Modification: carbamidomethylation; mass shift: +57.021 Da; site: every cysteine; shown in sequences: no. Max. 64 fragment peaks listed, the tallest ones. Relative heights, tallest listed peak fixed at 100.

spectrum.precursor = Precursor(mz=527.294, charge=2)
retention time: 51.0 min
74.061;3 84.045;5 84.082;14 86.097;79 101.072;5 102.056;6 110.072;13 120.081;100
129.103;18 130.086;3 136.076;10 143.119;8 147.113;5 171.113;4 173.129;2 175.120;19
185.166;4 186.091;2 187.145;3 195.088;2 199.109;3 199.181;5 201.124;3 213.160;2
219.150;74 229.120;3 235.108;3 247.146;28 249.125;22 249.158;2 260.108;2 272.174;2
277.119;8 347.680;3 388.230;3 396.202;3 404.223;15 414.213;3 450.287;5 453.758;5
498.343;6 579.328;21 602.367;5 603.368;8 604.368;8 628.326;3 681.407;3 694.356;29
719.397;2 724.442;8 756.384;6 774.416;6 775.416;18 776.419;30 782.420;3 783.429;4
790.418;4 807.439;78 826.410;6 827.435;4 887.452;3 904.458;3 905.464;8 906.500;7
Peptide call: FVLDEFKR (secure)
Chemical formula: C50H76N12O13; Share of listed intensity explained: 69%; Backbone bonds with an ion: 6 of 7; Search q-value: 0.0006; From protein: Elongation factor 1-gamma (EEF1G, P26641); Protein positions: 288-295; Termini: one end was not made by the enzyme
Annotated peaks: y1 at 175.120 | y3 at 450.287 | y4 at 579.328 | y5 at 694.356 | y5^2+ at 347.680 | y6 at 807.439 | y6^2+ at 404.223 | y7 at 906.500 | y7^2+ at 453.758 | b2 at 247.146 | y6-17 at 790.418 | a2 at 219.150 | internal VL-28 at 185.166 | internal LD-28 at 201.124 | internal VL at 213.160 | internal LD at 229.120 | internal EF-28 at 249.125 | internal EF at 277.119 | Imm-E-18 at 84.045 | Imm-K-17 at 84.082 | Imm-L/I at 86.097 | Imm-E at 102.056 | Imm-F at 120.081

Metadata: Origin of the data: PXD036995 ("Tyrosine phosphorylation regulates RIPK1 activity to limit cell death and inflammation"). The origin of the sample is Homo sapiens. Conditions of this sample: strain: HEK293T; material: cells; genotype: overexpression of Flag-tagged human RIPK1; treatment: anti-Flag pull-down of Flag-RIPK1; extract: anti-Flag immunoprecipitate, in-gel tryptic digest. The protein sample was treated with trypsin for digestion. Spectra were recorded on Orbitrap Fusion using HCD fragmentation.